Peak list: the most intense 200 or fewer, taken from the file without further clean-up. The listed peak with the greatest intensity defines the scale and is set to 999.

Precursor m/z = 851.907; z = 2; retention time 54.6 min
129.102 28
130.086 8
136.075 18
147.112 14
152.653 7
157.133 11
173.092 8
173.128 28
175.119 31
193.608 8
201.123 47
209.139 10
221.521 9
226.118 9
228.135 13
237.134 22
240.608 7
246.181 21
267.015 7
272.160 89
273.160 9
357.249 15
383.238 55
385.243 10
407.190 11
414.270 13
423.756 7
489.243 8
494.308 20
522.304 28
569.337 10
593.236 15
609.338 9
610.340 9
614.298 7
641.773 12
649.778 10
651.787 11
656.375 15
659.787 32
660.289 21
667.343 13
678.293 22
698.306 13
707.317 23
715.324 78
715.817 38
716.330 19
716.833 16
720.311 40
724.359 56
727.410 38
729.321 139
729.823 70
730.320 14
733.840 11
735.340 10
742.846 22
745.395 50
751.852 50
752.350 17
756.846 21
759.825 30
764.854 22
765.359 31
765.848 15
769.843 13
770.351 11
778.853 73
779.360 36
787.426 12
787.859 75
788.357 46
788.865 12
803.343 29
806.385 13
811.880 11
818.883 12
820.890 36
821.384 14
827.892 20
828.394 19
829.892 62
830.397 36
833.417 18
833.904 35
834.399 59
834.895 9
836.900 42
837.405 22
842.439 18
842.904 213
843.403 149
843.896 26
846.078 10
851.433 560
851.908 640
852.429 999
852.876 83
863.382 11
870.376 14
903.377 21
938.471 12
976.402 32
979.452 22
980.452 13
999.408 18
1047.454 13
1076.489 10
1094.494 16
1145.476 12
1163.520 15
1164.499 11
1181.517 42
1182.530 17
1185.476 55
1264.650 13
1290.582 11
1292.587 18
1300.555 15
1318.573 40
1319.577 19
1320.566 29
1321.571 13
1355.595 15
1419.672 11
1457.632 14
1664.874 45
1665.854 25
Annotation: 147.112: y1+, 246.181: y2+, 383.238: y3+, 569.337: y5+, 656.375: y6+, 727.410: y7+, 979.452: y9+, 1094.494: y10+, 1181.517: y11+, 1318.573: y12+, 659.787: y12++, 751.852: y14++, 201.123: b2+, 272.160: b3+, 385.243: b4+, 522.304: b5+, 609.338: b6+, 724.359: b7+, 976.402: b9+, 1047.454: b10+, 1320.566: b13+, 1457.632: b14+, 729.321: b14++, 778.853: b15++, 129.102: y1-H2O+, 130.086: y1-NH3+, 1076.489: y10-H2O+, 1163.520: y11-H2O+, 1164.499: y11-NH3+, 1300.555: y12-H2O+, 707.317: y13-H2O++, 742.846: y14-H2O++, 651.787: b13-H2O++, 720.311: b14-H2O++, 769.843: b15-H2O++, 173.128: a2+, 357.249: a4+, 494.308: a5+, 1292.587: a13+, 842.904: precursor-H2O++, 851.908: precursor++, 209.139: internal VH-CO, 237.134: internal VH, 660.289: y12++ M+1, 729.823: b14++ M+1, 730.320: b14++ M+2, 752.350: y14++ M+1, 770.351: b15-H2O++ M+1, 779.360: b15++ M+1, 843.403: precursor-H2O++ M+1, 980.452: y9+ M+1, 1182.530: y11+ M+1, 1319.577: y12+ M+1, 1321.571: b13+ M+1
Rank 1: TVAIHSDVDASSVHVK plus a calcium ion in place of two protons (+37.947 Da), site not determined (fairly high)
Observed mass: 1701.799 Da

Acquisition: The study covers Homo sapiens and Mus musculus. Protease for the digest: trypsin. Measured on Q Exactive.